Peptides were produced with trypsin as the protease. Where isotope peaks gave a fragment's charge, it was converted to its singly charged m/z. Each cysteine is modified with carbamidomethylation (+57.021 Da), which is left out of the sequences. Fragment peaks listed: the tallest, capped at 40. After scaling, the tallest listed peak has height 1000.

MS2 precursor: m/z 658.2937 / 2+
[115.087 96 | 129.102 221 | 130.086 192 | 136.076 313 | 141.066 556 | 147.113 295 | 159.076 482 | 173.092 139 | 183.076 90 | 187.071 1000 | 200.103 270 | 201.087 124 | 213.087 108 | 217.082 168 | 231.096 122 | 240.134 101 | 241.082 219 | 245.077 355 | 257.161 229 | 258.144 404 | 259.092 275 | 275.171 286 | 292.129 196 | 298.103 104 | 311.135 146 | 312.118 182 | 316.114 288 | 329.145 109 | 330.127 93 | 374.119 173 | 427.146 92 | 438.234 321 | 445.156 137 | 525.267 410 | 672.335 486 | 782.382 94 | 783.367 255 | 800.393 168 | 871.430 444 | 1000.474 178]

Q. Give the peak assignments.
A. y1-H2O = 129.102 | y1-NH3 = 130.086 | Y immonium = 136.076 | y1 = 147.113 | a2 = 159.076 | internal EA-CO = 173.092 | internal EA-H2O = 183.076 | b2 = 187.071 | internal AQ = 200.103 | internal EA = 201.087 | internal DE-CO = 217.082 | internal EE-CO = 231.096 | internal EE-H2O = 241.082 | internal DE = 245.077 | y2-H2O = 257.161 | y2-NH3 = 258.144 | internal EE = 259.092 | y2 = 275.171 | internal YQ = 292.129 | b3-H2O = 298.103 | internal EAQ-H2O = 311.135 | internal EEA-H2O = 312.118 | b3 = 316.114 | internal EAQ = 329.145 | internal EEA = 330.127 | internal DEE = 374.119 | b4-H2O = 427.146 | y3 = 438.234 | b4 = 445.156 | y4 = 525.267 | y5 = 672.335 | y6-H2O = 782.382 | y6-NH3 = 783.367 | y6 = 800.393 | y7 = 871.430 | y8 = 1000.474

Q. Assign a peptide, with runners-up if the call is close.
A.
* ADEEAQFSYQK | confident

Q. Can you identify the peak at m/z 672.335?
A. At m/z 672.335 the ion is y5, which denotes the last 5 residues (FSYQK), charge 1+.